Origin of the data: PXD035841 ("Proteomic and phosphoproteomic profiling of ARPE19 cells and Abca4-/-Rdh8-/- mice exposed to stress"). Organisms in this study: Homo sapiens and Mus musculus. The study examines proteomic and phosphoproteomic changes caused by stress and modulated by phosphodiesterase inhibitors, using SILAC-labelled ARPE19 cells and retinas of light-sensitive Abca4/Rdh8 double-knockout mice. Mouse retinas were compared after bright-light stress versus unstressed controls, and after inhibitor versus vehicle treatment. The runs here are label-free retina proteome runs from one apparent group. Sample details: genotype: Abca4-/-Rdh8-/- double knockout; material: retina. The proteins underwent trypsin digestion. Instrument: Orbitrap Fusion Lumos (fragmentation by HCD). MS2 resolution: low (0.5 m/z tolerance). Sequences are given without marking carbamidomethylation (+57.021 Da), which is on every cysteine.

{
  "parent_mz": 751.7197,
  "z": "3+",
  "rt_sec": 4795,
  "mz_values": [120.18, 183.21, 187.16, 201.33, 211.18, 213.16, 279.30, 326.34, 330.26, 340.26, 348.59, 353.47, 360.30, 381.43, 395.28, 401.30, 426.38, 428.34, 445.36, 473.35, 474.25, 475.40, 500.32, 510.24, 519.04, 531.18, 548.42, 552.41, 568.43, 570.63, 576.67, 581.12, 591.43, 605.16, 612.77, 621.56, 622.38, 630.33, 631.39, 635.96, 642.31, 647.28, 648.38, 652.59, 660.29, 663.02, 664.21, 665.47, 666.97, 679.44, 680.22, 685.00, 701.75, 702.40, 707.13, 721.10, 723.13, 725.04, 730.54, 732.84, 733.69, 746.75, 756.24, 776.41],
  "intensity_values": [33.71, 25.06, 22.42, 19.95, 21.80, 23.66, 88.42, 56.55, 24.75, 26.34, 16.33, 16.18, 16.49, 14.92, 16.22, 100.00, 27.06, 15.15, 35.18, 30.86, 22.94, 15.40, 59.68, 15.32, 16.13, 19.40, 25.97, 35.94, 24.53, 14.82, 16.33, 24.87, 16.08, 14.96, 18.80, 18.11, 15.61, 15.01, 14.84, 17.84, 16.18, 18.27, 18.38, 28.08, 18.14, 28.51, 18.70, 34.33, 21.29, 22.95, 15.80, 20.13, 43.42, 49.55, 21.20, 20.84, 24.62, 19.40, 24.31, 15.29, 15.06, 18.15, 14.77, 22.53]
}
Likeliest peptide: QAAPALLGEPLEGTELDEMLR [0.90]
Elemental formula: C97H161N25O34S
Calculated mass: 2252.1358 Da
Intensity explained: 16%
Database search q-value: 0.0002
Protein: Calcium-binding protein 4 (Cabp4, Q8VHC5)
Residues: 229-249
Species: Mus musculus
What each peak is:
401.30,y3-H2O
548.42,y4
552.41,b6
665.47,b7
701.75,y12^2
776.41,y6